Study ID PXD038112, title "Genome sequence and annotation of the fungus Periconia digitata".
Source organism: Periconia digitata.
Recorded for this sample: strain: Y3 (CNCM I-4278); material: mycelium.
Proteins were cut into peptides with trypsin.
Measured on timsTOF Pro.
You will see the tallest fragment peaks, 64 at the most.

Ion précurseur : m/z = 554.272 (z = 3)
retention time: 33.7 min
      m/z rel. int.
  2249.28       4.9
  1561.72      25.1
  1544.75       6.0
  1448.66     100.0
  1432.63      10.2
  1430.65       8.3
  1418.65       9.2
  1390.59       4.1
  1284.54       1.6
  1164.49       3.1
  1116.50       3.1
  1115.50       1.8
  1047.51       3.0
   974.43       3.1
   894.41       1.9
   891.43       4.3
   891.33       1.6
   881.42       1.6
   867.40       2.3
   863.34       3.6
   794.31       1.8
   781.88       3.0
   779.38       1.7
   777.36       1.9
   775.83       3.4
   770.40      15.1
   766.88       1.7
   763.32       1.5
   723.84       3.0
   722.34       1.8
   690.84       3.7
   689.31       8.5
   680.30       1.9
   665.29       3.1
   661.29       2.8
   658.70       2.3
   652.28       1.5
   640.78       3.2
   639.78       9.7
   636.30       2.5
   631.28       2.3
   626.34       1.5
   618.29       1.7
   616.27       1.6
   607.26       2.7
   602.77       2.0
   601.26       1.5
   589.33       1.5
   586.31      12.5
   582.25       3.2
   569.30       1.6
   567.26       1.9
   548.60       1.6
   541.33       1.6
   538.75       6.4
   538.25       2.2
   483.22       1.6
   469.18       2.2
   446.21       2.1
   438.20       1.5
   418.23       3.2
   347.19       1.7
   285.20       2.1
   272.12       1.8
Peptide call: VLAVDLLNPSPAAEAK with an iron(III) ion in place of three protons (+52.911 Da); the site is not settled
Estimated confidence: 0.90
From protein: 40S ribosomal protein S27 (PDIGIT_LOCUS9056, A0A9W4UKL8); Protein positions: 2-17; Organism: Periconia digitata
Fragment matches: 272.12: int AAE, 347.19: y3, 418.23: y4, 548.60: p-NH3+++, 569.30: y6-NH3, 586.31: y6, 631.28: y12-NH3++, 639.78: y12++, 680.30: y13-H2O++, 689.31: y13++, 770.40: y8, 777.36: b7, 891.43: b8, 1430.65: y14-H2O, 1448.66: y14, 1561.72: y15